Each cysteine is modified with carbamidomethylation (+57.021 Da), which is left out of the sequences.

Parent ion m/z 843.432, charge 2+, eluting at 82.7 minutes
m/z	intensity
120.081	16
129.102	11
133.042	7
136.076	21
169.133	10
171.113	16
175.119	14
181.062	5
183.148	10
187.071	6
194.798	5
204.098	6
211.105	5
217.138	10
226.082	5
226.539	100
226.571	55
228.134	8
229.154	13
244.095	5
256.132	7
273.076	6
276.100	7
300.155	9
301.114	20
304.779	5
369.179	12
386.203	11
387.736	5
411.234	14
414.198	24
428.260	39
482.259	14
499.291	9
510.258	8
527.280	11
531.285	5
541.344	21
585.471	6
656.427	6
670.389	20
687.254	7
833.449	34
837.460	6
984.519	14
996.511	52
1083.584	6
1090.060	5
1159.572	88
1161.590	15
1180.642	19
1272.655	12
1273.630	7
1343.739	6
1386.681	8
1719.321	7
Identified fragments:
- y1 +R, 175.119
- y4 +PGV, 428.260
- y5 +I, 541.344
- y6 +E, 670.389
- y7 +Y, 833.449
- y8 +Y, 996.511
- y9 +Y, 1159.572
- y10 +I, 1272.655
- b2 +LG, 171.113
- b3 +E, 300.155
- b4 +N, 414.198
- b5 +I, 527.280
- y4-NH3, 411.234
- b5-NH3, 510.258
- a4, 386.203
- int GE, 187.071
- int NI, 228.134
- int GEN, 301.114
- Y immonium, 136.076
Hits:
1) LGENIYYYEIPGVR	99%
Chemical formula: C79H116N18O23
Calculated monoisotopic mass: 1684.8461 Da
Matched intensity: 49%
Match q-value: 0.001
From protein: Insulinase family protein (CBS1_09095, A0ABX5QTM4)
Location: 4-17
Precursor neutral mass: 1684.849 Da
Order not fixed by the main ion series: L1-G2, P11-V13

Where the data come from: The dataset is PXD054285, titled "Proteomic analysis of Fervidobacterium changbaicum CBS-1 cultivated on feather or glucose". Source species: Fervidobacterium changbaicum. Conditions of this sample: strain: CBS-1; genome: CP026721. Proteins were proteolysed with trypsin. MS/MS acquired on Orbitrap Exploris 480.